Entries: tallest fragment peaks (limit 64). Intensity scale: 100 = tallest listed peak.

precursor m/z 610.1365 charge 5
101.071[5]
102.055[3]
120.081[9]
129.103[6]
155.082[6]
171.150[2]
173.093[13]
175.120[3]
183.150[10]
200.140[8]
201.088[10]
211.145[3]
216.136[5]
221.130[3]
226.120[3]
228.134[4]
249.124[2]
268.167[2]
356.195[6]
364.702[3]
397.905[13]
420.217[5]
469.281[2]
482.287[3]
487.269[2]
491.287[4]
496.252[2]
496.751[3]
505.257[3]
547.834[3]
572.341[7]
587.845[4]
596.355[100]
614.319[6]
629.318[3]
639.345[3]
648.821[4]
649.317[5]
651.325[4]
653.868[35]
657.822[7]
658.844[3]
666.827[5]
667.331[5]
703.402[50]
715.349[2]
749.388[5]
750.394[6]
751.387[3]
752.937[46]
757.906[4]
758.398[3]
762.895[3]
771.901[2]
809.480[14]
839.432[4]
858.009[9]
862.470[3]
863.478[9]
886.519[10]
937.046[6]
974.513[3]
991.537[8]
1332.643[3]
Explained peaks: y1 +R at 175.12, y4 +GHL at 482.29, y8^2 at 491.29, y9^2 +I at 547.83, y10^2 +P at 596.36, y10^3 at 397.91, y11^2 +D at 653.87, y12^2 +V at 703.40, y13^2 +V at 752.94, y14^2 +I at 809.48, y15^2 +P at 858.01, y15^3 at 572.34, y16^2 +G at 886.52, y17^2 +T at 937.05, b2 +AE at 201.09, b6 at 614.32, b8 +PQ at 839.43, b8^2 at 420.22, b13 at 1332.64, b13^2 at 666.83, b14^2 +P at 715.35, b15^2 +I at 771.90, y10-NH3^2 at 587.85, b10-H2O^2 at 505.26, b12-H2O^2 at 629.32, b13-H2O^2 at 657.82, b15-H2O^2 at 762.90, a2 at 173.09, GP internal at 155.08, PI-CO internal at 183.15, PI internal at 211.15, SK internal at 216.14, TF-CO internal at 221.13, PQ internal at 226.12, TF internal at 249.12, GPI internal at 268.17, immonium Q at 101.07, immonium E at 102.06, immonium F at 120.08, b13^2 isotope at 667.33
Shortlist:
- AESKPTPQSTFTGPIVVDPITRIEGHLR [99%]
Calculated mass: 3045.6247 Da
Precursor mass error: +7.0 ppm
Backbone bonds with an ion: 15 of 27
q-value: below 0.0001
Protein: Periplasmic [NiFe] hydrogenase large subunit (C3Y92_13770, A0A4V0YR16)
Measured neutral mass: 3045.646 Da
Residues the ladder does not order: A1-E2, S3-T6, P7-Q8, S9-F11, T21-E24, G25-L27
Probably co-isolated: NLQLVSDMGLK, charge 2, m/z 609.33; its peaks: b2 at 228.13, b3 at 356.20, b4 at 469.28, y7 at 749.39, y8 at 862.47

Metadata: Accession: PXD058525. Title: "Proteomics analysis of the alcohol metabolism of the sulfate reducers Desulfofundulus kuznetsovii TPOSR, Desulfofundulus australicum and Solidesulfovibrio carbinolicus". Experimental condition: material: cells; genotype: wild type; treatment: electron donor: methanol; dose: 20 mM; medium: sulfate basal medium with cobalt and vitamin B12; time: mid-exponential phase. The peptides result from digestion with trypsin. Instrument used: Orbitrap Exploris 480. Fragmentation used: HCD.